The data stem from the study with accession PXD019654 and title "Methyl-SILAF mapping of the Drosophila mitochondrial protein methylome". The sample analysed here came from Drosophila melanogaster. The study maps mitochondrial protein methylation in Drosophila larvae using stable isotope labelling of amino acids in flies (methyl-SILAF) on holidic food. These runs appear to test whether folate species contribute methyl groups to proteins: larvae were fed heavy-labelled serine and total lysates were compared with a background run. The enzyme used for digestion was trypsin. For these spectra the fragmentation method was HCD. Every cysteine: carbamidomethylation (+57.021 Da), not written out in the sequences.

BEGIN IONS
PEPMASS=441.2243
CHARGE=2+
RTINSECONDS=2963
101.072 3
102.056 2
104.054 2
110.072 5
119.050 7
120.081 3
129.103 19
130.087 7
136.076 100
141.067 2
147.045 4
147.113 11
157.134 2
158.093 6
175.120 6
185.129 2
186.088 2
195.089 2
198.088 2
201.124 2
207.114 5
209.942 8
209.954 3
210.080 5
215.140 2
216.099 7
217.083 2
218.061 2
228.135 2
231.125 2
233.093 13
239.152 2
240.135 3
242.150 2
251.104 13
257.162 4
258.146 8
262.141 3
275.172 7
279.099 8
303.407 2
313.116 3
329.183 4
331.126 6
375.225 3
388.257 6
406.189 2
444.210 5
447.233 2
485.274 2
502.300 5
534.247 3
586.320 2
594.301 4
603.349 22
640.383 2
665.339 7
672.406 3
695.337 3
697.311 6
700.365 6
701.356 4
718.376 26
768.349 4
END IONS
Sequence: YDTNLQK
Reliability: very strong
Precursor mass error: +5.7 ppm
Share of listed intensity explained: 68%
Backbone bonds with an ion: 6 of 6
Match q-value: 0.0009
Protein: GM08665p (l(2)k14505, Q8T3M6)
Organism: Drosophila melanogaster
Neutral mass: 880.434 Da
Order not shown by the fragments: none
Labelled peaks:
* 136.076 = imm(Y)
* 718.376 = y(6)
* 603.349 = y(5)
* 129.103 = y(1)-18
* 251.104 = a(2)
* 147.113 = y(1)
* 279.099 = b(2)
* 258.146 = y(2)-17
* 130.087 = y(1)-17
* 275.172 = y(2)
* 216.099 = int TN
* 700.365 = y(6)-18
* 331.126 = int DTN
* 388.257 = y(3)
* 444.210 = int DTNL
* 502.300 = y(4)
* 329.183 = int TNL
* 257.162 = y(2)-18
* 701.356 = y(6)-17
* 101.072 = imm(Q)
* 313.116 = int DTN-18
* 198.088 = int TN-18
* 242.150 = int LQ
* 586.320 = y(5)-17
* 228.135 = int NL
* 485.274 = y(4)-17
* 217.083 = int DT